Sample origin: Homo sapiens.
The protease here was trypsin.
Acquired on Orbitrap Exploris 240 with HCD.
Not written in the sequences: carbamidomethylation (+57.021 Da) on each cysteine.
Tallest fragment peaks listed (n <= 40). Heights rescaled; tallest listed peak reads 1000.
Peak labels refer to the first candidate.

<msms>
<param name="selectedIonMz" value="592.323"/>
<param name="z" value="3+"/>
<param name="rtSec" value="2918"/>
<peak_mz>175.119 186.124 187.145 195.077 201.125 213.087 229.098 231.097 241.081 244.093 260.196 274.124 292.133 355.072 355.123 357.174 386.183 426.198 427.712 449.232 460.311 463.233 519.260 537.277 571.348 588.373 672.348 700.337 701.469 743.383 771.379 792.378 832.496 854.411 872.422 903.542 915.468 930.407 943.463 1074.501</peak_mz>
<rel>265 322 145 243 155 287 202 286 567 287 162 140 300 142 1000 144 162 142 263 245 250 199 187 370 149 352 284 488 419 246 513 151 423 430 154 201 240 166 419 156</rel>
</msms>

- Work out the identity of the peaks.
  260.196 → y2
187.145 → y3²⁺
460.311 → y4
588.373 → y5
832.496 → y7
903.542 → y8
537.277 → b5
700.337 → b6
771.379 → b7
872.422 → b8
943.463 → b9
1074.501 → b10
571.348 → y5-NH3
519.260 → b5-H2O
854.411 → b8-H2O
427.712 → b8-H2O²⁺
463.233 → b9-H2O²⁺
672.348 → a6
743.383 → a7
915.468 → a9
201.125 → int SL

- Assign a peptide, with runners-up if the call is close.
  [-17.0265]-QARPTYATAMLQSLLK
Probability: 0.99
Next best: none found

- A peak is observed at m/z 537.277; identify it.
  Assignment for m/z 537.277: b5, i.e. the first 5 residues (QARPT), charge 1+.

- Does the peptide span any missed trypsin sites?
  There are none.